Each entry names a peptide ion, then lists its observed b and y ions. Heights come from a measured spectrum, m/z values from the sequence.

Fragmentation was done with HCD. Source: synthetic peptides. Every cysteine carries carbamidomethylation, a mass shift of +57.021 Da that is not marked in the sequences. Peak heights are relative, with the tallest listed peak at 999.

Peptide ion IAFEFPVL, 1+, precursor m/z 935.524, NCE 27
185.128  74 "b2"
328.223  999 "y3"
332.197  221 "b3"
461.239  504 "b4"
475.292  387 "y4"
608.308  225 "b5"
705.361  134 "b6"
804.429  271 "b7"

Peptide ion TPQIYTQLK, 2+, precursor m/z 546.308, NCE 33
147.113  576 "y1"
199.108  279 "b2"
260.197  177 "y2"
327.166  137 "b3"
388.255  85 "y3"
440.250  91 "b4"
489.303  238 "y4"
495.785  999 "y8++"
652.366  694 "y5"
765.451  466 "y6"
893.509  330 "y7"

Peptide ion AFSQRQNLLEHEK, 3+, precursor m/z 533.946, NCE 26
147.113  16 "y1"
219.113  98 "b2"
276.155  10 "y2"
306.145  9 "b3"
328.174  9 "y5++"
384.716  10 "y6++"
413.214  29 "y3"
416.707  20 "b7++"
441.738  9 "y7++"
473.249  30 "b8++"
542.257  49 "y4"
583.817  28 "y9++"
647.847  65 "y10++"
655.341  122 "y5"
691.363  999 "y11++"
718.363  12 "b6"
727.363  18 "b12++"
764.897  91 "y12++"
768.425  19 "y6"
832.406  27 "b7"
882.468  16 "y7"
945.490  13 "b8"

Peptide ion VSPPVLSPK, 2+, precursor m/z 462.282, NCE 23
147.113  5 "y1"
187.108  82 "b2"
244.166  3 "y2"
284.160  1 "b3"
320.705  11 "y6++"
331.198  4 "y3"
369.231  999 "y7++"
381.213  1 "b4"
412.747  42 "y8++"
444.282  2 "y4"
543.350  4 "y5"
593.366  1 "b6"
640.403  63 "y6"
680.398  1 "b7"
737.456  189 "y7"
824.488  24 "y8"

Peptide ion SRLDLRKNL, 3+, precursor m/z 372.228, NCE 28
132.102  75 "y1"
236.629  5 "b4++"
244.140  45 "b2"
246.145  11 "y2"
265.674  108 "y4++"
322.216  607 "y5++"
357.224  155 "b3"
371.222  45 "b6++"
379.730  26 "y6++"
435.269  174 "b7++"
436.272  19 "y7++"
472.251  999 "b4"
492.291  229 "b8++"
514.322  23 "y8++"
530.341  150 "y4"
585.336  12 "b5"
643.425  3 "y5"
741.437  13 "b6"
758.452  12 "y6"

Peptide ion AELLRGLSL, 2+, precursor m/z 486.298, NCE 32
132.102  280 "y1"
201.087  418 "b2"
219.134  328 "y2"
314.171  65 "b3"
545.341  165 "y5"
583.356  67 "b5"
658.425  455 "y6"
753.462  268 "b7"
771.509  999 "y7"
840.494  185 "b8"
900.551  89 "y8"

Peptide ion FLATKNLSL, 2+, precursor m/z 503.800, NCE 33
132.102  221 "y1"
219.134  265 "y2"
261.160  664 "b2"
332.197  69 "b3"
433.245  31 "b4"
438.253  10 "b8++"
446.261  34 "y4"
561.340  20 "b5"
574.356  243 "y5"
675.404  365 "y6"
746.441  999 "y7"
788.466  78 "b7"
859.525  127 "y8"
875.499  37 "b8"

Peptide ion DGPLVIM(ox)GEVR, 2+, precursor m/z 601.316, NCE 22
173.056  6 "b2"
175.119  62 "y1"
270.108  152 "b3"
274.187  76 "y2"
360.689  4 "y6++"
383.193  289 "b4"
403.230  17 "y3"
410.223  9 "y7++"
460.251  198 "y4"
482.261  765 "b5"
515.292  646 "y9++"
543.802  93 "y10++"
595.345  124 "b6"
607.287  296 "y5"
720.371  999 "y6"
742.380  62 "b7"
799.402  5 "b8"
819.439  299 "y7"
928.444  17 "b9"
932.523  37 "y8"
1027.513  14 "b10"
1029.576  6 "y9"